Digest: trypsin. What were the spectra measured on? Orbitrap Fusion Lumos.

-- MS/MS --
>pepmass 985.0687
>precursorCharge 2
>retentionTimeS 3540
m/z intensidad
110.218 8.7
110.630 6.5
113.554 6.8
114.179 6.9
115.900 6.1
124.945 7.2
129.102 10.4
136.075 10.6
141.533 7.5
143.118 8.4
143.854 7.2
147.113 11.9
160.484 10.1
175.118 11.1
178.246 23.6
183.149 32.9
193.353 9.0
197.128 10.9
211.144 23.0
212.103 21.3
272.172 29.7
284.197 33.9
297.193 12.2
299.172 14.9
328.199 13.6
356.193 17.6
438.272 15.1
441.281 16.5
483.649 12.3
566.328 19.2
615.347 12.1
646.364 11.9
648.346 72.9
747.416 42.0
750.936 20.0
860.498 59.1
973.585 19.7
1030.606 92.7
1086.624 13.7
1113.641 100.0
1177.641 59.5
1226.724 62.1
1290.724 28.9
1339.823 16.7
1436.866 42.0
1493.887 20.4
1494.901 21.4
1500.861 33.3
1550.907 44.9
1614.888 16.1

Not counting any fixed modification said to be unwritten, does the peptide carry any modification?
Yes. Modification list: oxidation on M10.

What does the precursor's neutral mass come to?
Taking the proton mass 1.00728 off the m/z and then multiplying by 2 gives 1968.123 Da.

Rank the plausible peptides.
LGIAGGPIIM(+15.99)GILVGTFAPR
Reliability: 0.99

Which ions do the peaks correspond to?
y1 +R at 175.118; y2 +P at 272.172; y6 at 648.346; y7 +V at 747.416; y8 +L at 860.498; y9 +I at 973.585; y10 +G at 1030.606; y11 +M(+15.99) at 1177.641; y12 +I at 1290.724; y14 +PI at 1500.861; y14(2+) at 750.936; b3 +LGI at 284.197; b7 at 566.328; y11-CH4SO at 1113.641; y12-CH4SO at 1226.724; y14-CH4SO at 1436.866; y15-CH4SO at 1493.887; y16-CH4SO at 1550.907; a2 at 143.118; int. PI-CO at 183.149; int. PI at 211.144; int. GGP at 212.103; int. GIAG at 299.172; y15-CH4SO isotope at 1494.901

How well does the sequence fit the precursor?
The calculated m/z equals 985.0688; accordingly, the error equals -0.1 ppm.

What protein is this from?
Transporter (CLI71_10320, A0A246EYC0), residues 404 to 423 (other genes whose proteins hold it: 6).